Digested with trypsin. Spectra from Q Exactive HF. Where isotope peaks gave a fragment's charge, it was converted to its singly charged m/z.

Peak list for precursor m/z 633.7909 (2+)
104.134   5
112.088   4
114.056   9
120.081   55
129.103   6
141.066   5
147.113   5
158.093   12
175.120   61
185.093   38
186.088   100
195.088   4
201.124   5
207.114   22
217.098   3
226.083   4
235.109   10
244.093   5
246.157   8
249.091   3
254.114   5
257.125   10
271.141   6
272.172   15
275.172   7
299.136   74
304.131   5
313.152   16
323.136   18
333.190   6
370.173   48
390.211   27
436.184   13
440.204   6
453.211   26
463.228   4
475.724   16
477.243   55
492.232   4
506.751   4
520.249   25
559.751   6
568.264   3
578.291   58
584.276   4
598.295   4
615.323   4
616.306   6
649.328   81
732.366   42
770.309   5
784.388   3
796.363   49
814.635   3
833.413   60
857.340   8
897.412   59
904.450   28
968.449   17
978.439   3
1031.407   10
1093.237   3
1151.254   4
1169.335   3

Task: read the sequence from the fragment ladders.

The 2+ precursor ion, m/z 633.7909, has neutral mass 1265.567 Da.

Here is the y series, read from the C-terminus and starting from water plus a proton (19.018):
y1 175.120: +156.102 = R
y2 246.157: +71.037 = A
y3 333.190: +87.033 = S
y4 390.211: +57.021 = G
y5 477.243: +87.032 = S
y6 578.291: +101.048 = T
y7 649.328: +71.037 = A
y8 796.363: +147.035 = M(+15.99)
y9 897.412: +101.049 = T
y10 968.449: +71.037 = A
Between the last y ion and the whole peptide (MH+): 298.13 = an unassigned stretch

b series (read from the N-terminus; start 1.007, a proton):
b1 114.056: +113.049 = A with the terminal +42.01
b2 185.093: +71.037 = A
b3 299.136: +114.043 = N
b4 370.173: +71.037 = A

The peptide (ac)-AANATM(ox)ATSGSAR is the match, with a theoretical mass of 1265.567 Da.

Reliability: firm
Peak labels: [(112.088, "R-NH3 immonium"), (114.056, "b1+"), (158.093, "y1-NH3+"), (175.120, "y1+"), (185.093, "b2+"), (186.088, "internal-AN"), (246.157, "y2+"), (249.091, "internal-TM(ox)"), (257.125, "internal-ANA"), (271.141, "a3+"), (299.136, "b3+"), (333.190, "y3+"), (370.173, "b4+"), (390.211, "y4+"), (440.204, "y9-H2O++"), (453.211, "b5-H2O+"), (475.724, "y10-H2O++"), (477.243, "y5+"), (568.264, "y12-H2O++"), (578.291, "y6+"), (649.328, "y7+"), (732.366, "y8-CH4SO+"), (796.363, "y8+"), (833.413, "y9-CH4SO+"), (897.412, "y9+"), (904.450, "y10-CH4SO+"), (968.449, "y10+")]